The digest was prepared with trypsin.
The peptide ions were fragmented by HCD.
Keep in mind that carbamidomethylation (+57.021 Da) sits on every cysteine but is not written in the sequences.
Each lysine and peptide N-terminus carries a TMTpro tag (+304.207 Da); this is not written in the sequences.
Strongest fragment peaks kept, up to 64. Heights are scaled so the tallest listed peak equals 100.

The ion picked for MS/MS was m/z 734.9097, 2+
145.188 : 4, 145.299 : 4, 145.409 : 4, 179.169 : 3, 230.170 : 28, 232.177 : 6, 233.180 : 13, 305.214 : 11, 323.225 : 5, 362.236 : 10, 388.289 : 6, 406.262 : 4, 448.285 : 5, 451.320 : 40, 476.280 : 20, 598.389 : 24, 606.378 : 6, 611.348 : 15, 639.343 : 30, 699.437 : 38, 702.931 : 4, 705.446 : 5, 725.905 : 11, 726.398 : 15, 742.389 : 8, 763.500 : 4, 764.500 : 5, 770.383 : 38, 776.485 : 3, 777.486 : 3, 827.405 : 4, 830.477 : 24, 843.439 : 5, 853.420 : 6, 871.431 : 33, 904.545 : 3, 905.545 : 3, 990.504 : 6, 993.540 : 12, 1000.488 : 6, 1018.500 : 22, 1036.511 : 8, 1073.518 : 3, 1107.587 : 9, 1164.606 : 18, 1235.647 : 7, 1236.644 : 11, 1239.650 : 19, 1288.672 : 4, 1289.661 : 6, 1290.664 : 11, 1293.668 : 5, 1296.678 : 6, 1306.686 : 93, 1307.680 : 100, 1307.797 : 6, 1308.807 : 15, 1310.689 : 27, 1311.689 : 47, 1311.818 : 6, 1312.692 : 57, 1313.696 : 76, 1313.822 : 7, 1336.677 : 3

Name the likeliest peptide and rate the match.
GNYMTFK
Confidence: 99%
Lower-ranked matches: nothing close

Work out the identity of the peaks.
451.320 = y1 | 598.389 = y2 | 699.437 = y3 | 830.477 = y4 | 993.540 = y5 | 1107.587 = y6 | 362.236 = b1 | 476.280 = b2 | 639.343 = b3 | 770.383 = b4 | 871.431 = b5 | 1018.500 = b6 | 853.420 = b5-H2O | 1000.488 = b6-H2O | 448.285 = a2 | 611.348 = a3 | 742.389 = a4 | 843.439 = a5 | 990.504 = a6 | 725.905 = parent-H2O^2 | 726.398 = parent-NH3^2 | 305.214 = cleaved tag
Likely also present: TTVVAQLK, 2+, precursor 734.47. Ions: 606.378 = b3 | 705.446 = b4 | 763.500 = y4 | 776.485 = b5 | 904.545 = b6